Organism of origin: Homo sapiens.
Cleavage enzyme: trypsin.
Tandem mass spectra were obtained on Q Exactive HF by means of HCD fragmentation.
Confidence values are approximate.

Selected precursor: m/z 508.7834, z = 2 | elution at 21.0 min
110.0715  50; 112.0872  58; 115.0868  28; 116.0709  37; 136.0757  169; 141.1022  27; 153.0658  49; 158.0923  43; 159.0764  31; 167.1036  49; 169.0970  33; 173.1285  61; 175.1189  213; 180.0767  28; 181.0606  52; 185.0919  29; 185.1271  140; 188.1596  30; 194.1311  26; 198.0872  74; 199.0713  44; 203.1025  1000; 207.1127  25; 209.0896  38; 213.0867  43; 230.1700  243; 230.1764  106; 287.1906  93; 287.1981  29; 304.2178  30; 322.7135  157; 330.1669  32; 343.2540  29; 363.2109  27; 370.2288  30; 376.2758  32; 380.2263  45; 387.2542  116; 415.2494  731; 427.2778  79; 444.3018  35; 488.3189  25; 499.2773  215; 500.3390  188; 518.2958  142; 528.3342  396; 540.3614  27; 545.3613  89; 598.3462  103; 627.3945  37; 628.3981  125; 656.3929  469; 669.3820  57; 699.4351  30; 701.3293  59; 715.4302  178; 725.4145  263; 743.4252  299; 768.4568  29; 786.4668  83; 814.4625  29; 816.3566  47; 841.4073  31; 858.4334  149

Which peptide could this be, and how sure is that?
[TMT6plex]-GQLQSAPS
Estimated confidence: probable

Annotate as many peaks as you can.
141.1022 internal-AP-CO | 159.0764 internal-SA | 169.0970 internal-AP | 185.0919 y2-H2O | 203.1025 y2 | 230.1700 cleaved tag | 287.1906 b1 | 387.2542 a2 | 415.2494 b2 | 500.3390 a3 | 528.3342 b3 | 628.3981 a4 | 656.3929 b4 | 715.4302 a5 | 725.4145 b5-H2O | 743.4252 b5 | 786.4668 a6 | 814.4625 b6

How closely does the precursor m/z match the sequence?
Theory gives m/z 508.7823; the error is then +2.1 ppm.

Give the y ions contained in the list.
y2.

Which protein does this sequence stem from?
Biogenesis of lysosome-related organelles complex 1 subunit 1 (BLOC1S1, P78537), residues 146 to 153.